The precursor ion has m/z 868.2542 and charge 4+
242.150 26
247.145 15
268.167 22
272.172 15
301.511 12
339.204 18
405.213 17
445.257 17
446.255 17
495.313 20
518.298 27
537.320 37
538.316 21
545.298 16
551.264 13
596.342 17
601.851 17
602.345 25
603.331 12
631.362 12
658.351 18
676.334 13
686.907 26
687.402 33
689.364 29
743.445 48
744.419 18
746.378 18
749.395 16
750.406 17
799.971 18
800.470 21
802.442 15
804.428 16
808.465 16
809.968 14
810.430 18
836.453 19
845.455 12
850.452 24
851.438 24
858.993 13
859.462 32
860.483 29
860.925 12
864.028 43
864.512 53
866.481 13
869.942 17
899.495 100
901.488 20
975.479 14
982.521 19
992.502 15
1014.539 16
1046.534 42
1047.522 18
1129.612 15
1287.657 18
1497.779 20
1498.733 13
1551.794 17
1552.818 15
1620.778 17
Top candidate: VFPPNLERPTLAIIGLIQPLGAIM[Oxidation]PISELQGR
Confidence: 90%
Mods: oxidation on M24
Mass error: +10.0 ppm
Protein match: Flavin-containing monooxygenase 5 (FMO5, P49326)
Species: Homo sapiens
Observed mass: 3468.988 Da
Stretches of unproven order: V1-F2, P3-G15, L16-Q18, P19-L20, G21-I23, S27-R32
Identified fragments:
- y8, 899.495
- y9, 1046.534
- y6, 689.364
- y12, 1287.657
- y14 2+, 749.395
- y15-H2O 2+, 804.428
- y7, 802.442
- b2, 247.145
- b15 2+, 809.968

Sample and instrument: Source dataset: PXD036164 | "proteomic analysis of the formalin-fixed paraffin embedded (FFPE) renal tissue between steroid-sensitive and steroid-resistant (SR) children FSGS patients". The sample was prepared from Homo sapiens. The sample: material: kidney biopsy, formalin-fixed paraffin-embedded; clinical group: focal segmental glomerulosclerosis (children). The enzyme used for digestion was trypsin. Instrument used: Q Exactive HF. Fragmentation used: HCD.